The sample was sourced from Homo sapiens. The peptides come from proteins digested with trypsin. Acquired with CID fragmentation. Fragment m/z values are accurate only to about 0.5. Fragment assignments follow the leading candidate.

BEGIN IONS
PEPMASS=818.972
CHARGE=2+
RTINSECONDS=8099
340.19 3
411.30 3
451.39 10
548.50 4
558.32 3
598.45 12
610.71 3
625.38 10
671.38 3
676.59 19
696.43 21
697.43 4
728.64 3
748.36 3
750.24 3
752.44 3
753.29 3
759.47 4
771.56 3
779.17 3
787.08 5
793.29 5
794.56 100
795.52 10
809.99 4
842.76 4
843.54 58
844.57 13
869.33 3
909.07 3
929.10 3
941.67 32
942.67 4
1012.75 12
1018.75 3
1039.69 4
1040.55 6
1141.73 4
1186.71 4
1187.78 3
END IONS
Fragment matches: 451.39 is y1 +K[+304.2071] | 598.45 is y2 +F | 794.56 is y4 +PV | 941.67 is y5 +F | 1012.75 is y6 +A | 1141.73 is y7 +E | 676.59 is y9 2+ +PL | 625.38 is b6 | 696.43 is b7 +A | 843.54 is b8 +F | 1039.69 is b10 +PV | 1186.71 is b11 +F | 809.99 is prec-H2O 2+ | 795.52 is y4 isotope | 844.57 is b8 isotope | 942.67 is y5 isotope | 1187.78 is b11 isotope
Candidates, best first:
1. LGDPLEAFPVFK[+304.2071]	0.99
Modifications: a TMTpro tag on K12; Theoretical neutral mass: 1635.9197 Da; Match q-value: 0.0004; Protein match: N-alpha-acetyltransferase 40 (NAA40, Q86UY6); Species: Homo sapiens; Precursor neutral mass: 1635.929 Da; Stretches of unproven order: L1-D3, P4-L5, P9-V10